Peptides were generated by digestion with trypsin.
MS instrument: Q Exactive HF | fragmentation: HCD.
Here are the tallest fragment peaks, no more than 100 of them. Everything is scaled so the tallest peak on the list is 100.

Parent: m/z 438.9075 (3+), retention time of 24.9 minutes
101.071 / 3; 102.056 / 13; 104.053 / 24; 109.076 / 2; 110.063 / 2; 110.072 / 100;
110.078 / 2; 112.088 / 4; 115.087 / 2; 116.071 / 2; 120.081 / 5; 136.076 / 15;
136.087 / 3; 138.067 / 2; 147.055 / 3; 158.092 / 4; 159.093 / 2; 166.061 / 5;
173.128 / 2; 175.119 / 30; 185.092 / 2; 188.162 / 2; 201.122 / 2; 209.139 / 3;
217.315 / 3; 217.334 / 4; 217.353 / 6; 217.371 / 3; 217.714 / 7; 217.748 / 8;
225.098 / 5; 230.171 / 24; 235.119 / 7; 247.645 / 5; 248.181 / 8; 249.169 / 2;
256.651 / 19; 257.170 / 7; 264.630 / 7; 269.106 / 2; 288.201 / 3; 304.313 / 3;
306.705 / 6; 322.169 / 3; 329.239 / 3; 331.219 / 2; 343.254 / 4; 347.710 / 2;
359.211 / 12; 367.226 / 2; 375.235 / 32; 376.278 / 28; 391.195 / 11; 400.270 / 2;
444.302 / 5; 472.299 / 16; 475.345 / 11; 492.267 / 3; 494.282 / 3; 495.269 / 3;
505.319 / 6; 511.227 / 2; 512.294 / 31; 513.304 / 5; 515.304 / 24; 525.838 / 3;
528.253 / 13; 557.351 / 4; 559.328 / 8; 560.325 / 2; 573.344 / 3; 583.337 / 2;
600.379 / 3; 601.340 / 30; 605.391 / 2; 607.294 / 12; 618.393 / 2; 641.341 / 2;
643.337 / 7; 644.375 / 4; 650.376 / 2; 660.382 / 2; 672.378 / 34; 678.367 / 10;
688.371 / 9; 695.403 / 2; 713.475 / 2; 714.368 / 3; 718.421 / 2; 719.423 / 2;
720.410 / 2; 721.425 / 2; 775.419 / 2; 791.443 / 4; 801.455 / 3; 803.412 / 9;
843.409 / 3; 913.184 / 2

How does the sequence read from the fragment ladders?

Precursor record: m/z 438.9075 | charge 3+ | neutral mass 1313.701 Da.

y ladder, starting at 19.018 for water plus a proton, read from the C-terminus:
y1 175.119: +156.101 = R
y2 288.201: +113.082 = L/I
y3 375.235: +87.034 = S
y4 512.294: +137.059 = H
y5 643.337: +131.043 = M
y6 714.368: +71.031 = A
y7 843.409: +129.041 = E
Taking the last y ion from MH+ leaves 471.30 = a gap that fits E + L/I, after taking off the terminal +229.16 (order open)

Reading from the N-terminal end, the b series starts at a proton (1.007):
b1 359.211: +358.204 = E with the terminal +229.16
b2 472.299: +113.088 = L/I
b3 601.340: +129.041 = E
b4 672.378: +71.038 = A
b5 803.412: +131.034 = M

Sequence matched: [TMT6plex]-EIEAMHSLR (theoretical mass 1313.696 Da). Caveat: nothing in these steps tells L from I.

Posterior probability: 99%
Marked peaks:
175.119: y1
288.201: y2
375.235: y3
512.294: y4
256.651: y4^2
643.337: y5
322.169: y5^2
714.368: y6
843.409: y7
359.211: b1
472.299: b2
601.340: b3
672.378: b4
803.412: b5
158.092: y1-NH3
494.282: y4-H2O
495.269: y4-NH3
247.645: y4-H2O^2
583.337: b3-H2O
331.219: a1
444.302: a2
573.344: a3
775.419: a5
173.128: int(SL-CO)
201.122: int(SL)
225.098: int(HS)
269.106: int(MH)
102.056: E immonium
104.053: M immonium
110.072: H immonium
112.088: R-NH3 immonium
230.171: intact tag